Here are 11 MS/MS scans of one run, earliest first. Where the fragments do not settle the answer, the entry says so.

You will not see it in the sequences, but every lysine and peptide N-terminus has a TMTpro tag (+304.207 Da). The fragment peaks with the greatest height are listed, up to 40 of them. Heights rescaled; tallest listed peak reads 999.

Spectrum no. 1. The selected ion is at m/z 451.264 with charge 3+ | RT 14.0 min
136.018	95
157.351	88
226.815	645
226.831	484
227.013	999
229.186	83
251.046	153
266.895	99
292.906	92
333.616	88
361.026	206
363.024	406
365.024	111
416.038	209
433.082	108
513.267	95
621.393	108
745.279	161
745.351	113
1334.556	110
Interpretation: no peptide assigned

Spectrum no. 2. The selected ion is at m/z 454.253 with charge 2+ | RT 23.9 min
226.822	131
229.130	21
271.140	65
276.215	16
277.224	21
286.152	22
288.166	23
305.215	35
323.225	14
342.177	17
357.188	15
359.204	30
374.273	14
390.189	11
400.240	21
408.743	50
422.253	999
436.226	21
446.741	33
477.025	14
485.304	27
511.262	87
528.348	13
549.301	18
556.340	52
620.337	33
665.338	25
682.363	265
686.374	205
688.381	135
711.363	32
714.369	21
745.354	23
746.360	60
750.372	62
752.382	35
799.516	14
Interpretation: unidentified

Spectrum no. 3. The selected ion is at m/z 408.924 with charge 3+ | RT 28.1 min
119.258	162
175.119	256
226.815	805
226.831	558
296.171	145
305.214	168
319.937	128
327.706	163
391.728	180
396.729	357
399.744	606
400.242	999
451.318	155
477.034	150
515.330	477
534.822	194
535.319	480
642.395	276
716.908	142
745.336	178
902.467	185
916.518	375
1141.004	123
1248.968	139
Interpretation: not identified

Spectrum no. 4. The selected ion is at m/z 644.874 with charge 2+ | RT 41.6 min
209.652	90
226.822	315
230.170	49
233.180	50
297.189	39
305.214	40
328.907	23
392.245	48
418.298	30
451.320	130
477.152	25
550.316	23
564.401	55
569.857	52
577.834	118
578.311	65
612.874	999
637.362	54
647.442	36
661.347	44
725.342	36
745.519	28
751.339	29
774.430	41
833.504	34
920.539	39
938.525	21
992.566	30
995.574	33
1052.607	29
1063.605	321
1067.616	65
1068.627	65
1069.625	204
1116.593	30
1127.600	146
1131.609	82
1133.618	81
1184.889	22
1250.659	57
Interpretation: no peptide assigned

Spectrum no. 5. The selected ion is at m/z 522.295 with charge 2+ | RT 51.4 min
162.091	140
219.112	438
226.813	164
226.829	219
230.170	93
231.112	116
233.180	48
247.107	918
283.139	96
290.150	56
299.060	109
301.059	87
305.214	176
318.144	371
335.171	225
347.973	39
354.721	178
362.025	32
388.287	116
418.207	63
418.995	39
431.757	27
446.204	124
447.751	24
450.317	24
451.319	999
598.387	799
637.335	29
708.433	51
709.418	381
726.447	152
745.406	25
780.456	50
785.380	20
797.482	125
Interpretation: no confident match

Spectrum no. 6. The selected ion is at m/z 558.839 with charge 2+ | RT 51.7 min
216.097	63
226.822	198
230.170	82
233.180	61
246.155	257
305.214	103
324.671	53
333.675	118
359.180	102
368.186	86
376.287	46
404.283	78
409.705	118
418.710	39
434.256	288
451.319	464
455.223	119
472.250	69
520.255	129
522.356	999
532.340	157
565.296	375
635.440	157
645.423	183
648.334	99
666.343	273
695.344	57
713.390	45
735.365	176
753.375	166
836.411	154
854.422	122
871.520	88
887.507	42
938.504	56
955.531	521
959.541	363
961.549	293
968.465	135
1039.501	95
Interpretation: no peptide assigned
Several fragments fit a peptide of similar m/z: EMTSTNAIAK (3+, m/z 558.65): 451.319 is y1; 522.356 is y2; 565.296 is b2; 635.440 is y3; 666.343 is b3; 753.375 is b4; 854.422 is b5; 968.465 is b6; 1039.501 is b7

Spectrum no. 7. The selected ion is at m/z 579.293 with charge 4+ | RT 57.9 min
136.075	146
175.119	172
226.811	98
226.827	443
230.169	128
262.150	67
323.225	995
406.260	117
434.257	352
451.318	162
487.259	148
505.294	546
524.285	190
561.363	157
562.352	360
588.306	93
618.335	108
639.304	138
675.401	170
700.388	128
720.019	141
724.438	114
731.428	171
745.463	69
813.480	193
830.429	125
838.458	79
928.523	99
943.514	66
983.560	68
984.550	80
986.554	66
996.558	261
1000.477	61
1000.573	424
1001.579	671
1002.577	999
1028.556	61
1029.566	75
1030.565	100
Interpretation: no confident match

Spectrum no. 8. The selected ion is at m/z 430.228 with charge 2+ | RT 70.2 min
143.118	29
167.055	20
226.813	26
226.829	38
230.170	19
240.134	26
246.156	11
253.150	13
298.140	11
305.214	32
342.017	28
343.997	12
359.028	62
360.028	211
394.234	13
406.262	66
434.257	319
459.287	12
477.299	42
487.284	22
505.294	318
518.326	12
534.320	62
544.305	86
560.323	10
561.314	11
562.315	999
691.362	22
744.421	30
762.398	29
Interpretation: unknown

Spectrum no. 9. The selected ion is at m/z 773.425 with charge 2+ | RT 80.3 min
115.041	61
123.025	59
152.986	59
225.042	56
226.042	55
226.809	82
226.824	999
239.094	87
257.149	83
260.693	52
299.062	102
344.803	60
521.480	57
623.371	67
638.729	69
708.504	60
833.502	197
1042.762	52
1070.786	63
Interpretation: no confident match

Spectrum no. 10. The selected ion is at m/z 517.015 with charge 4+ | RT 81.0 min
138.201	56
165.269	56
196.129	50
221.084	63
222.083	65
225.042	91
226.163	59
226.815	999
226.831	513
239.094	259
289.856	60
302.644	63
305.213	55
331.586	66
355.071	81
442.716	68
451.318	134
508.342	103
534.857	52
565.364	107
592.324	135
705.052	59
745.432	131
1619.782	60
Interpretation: none found

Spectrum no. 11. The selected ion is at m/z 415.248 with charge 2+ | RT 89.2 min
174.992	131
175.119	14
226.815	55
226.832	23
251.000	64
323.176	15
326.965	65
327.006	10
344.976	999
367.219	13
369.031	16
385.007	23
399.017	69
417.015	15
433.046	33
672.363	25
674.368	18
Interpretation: no confident match

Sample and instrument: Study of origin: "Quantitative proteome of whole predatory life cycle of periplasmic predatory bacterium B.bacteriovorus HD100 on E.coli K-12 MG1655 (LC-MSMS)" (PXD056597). The sample was obtained from Bdellovibrio bacteriovorus HD100. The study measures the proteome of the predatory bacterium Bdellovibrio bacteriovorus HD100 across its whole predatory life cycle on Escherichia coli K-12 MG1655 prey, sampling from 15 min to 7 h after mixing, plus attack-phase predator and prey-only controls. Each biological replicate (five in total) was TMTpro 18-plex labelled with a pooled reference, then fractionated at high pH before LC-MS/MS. Conditions of this sample: strain: HD100 and K-12 MG1655; material: cell pellet; genotype: wild type; medium: Ca/HEPES buffer. Enzymatic digestion was performed using trypsin. The instrument used was Orbitrap Fusion Lumos.